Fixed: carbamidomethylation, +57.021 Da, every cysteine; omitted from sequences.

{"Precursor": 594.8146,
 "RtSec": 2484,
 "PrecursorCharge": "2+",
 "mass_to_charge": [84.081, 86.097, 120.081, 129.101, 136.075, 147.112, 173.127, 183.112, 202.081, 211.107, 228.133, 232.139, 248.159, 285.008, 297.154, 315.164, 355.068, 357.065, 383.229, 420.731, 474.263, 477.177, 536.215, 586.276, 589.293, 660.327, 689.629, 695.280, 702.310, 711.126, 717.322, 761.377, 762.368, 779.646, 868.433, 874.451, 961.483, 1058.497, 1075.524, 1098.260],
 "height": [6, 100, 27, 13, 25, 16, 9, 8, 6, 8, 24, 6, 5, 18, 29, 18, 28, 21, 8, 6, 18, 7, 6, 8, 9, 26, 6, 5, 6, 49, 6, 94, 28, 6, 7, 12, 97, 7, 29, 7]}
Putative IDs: {"INSITADIEGR": "99%"}
Precursor error: +0.0 ppm | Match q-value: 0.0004 | From protein: DNA/RNA-binding protein Alba-like domain-containing protein (GSPATT00009648001, A0CRB6) | Taxon: Paramecium tetraurelia | Measured neutral mass: 1187.615 Da
Peak identities: 86.097 -> L/I immonium, 202.081 -> int(NS), 211.107 -> b2-NH3, 228.133 -> b2, 232.139 -> y2, 297.154 -> b3-H2O, 315.164 -> b3, 474.263 -> y4, 589.293 -> y5, 660.327 -> y6, 761.377 -> y7, 874.451 -> y8, 961.483 -> y9, 1058.497 -> y10-NH3, 1075.524 -> y10

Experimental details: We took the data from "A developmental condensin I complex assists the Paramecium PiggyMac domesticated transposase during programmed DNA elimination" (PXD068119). Sampled organism(s): Paramecium tetraurelia. Proximity-labelled proteins separated in gel; plugs destained, reduced (DTT), alkylated (IAA), trypsin digested, ZipTip desalted; nano-LC C18 98-min gradient on Q Exactive Plus, positive mode, Top20 HCD DDA. Protease used: trypsin.